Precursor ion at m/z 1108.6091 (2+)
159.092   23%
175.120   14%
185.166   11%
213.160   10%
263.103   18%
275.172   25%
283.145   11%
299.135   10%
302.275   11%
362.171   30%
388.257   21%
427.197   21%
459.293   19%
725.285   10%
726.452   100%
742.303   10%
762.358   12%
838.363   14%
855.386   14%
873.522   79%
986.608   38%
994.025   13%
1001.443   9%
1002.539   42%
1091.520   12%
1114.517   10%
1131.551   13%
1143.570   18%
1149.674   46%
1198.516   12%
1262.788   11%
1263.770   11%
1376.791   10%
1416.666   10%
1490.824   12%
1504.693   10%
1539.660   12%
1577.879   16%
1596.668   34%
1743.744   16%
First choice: VLPSNQSNNLYIFPGLALGAK - 99%
Intensity explained: 58%
Cleavages seen: 11 of 20
Protein match: Malic enzyme NAD-binding domain-containing protein (Esi_0061_0053, D8LQY2)
Location: 80-100
Organism: Ectocarpus siliculosus
Peak labels: a2 (185.17); b2 (213.16); y3 (275.17); int. PSN (299.14); y4 (388.26); int. PSNQ (427.20); y5 (459.29); y8 (726.45); y9 (873.52); y10 (986.61); y19-NH3²⁺ (994.03); y19²⁺ (1002.54); y11 (1149.67); y13 (1376.79); y14 (1490.82); y15 (1577.88)

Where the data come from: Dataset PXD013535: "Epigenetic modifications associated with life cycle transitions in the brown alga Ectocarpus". The material is from Ectocarpus siliculosus. Recorded for this sample: strain: Ec32; material: histones from isolated nuclei; extract: acid-extracted histones, SDS-PAGE gel band, protease digest. Protease used: trypsin. The spectra come from Q Exactive HF-X, and fragmentation was by HCD.